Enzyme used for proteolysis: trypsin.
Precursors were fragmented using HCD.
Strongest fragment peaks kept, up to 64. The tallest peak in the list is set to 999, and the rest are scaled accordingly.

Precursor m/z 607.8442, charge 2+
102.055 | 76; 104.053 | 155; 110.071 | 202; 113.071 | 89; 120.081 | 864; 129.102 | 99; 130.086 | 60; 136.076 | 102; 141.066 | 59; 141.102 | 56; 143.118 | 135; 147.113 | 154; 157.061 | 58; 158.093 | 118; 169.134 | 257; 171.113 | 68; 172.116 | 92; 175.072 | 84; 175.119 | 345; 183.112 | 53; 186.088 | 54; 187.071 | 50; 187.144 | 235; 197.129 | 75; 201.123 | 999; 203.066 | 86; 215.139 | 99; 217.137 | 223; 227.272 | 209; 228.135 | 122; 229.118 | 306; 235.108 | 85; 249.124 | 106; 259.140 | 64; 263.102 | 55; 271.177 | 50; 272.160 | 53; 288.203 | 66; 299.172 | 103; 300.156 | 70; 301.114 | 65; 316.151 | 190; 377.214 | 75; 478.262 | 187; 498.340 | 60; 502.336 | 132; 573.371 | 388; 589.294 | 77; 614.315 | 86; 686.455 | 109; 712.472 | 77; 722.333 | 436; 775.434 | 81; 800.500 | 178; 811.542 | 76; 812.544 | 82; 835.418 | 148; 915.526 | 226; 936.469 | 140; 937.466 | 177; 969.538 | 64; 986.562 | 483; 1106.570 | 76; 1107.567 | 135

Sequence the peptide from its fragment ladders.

Converting the precursor at m/z 607.8442 (2+) to neutral mass gives 1213.674 Da.

We read the y series from the C-terminus, starting from water plus a proton (19.018):
y1 175.119: +156.101 = R
y2 288.203: +113.084 = L/I
y4 502.336: +214.133 = a gap that may be L/I + T (this step gives no order)
y5 573.371: +71.035 = A
y6 686.455: +113.084 = L/I
y7 800.500: +114.045 = N
y8 915.526: +115.026 = D
y9 986.562: +71.036 = A
MH+ - last y ion: 228.12 = a gap that may be D + L/I, or E + V (this step gives no order)

Beginning at a proton (1.007), read the b ions from the N-terminus:
b2 229.118: +228.111 = a gap that may be D + L/I, or E + V, or M + P (this step gives no order)
b3 300.156: +71.038 = A

Result: [gap 228.111]ADNLA[gap 214.133]LR, incomplete where a mass is shown. L is written for L/I.

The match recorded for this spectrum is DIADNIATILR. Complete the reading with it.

- DI: calculated 228.111, observed 228.111
- TI: calculated 214.132, observed 214.133
Total: 1213.667 Da calculated, 1213.674 Da from the precursor.

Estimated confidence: confident, 99%
Fragment ions:
mz,ion
175.119,y1
288.203,y2
502.336,y4
573.371,y5
686.455,y6
800.500,y7
915.526,y8
986.562,y9
229.118,b2
300.156,b3
158.093,y1-NH3
271.177,y2-NH3
969.538,y9-NH3
201.123,a2
272.160,a3
299.172,internal NIA
301.114,internal ADN
Probably mixed in: SDILNAVGITLDETTTR [z=3] - b2 203.066, b3 316.151, y3 377.214, y4 478.262, b6 614.315, y6 722.333, y7 835.418, y8 936.469, y10 1106.570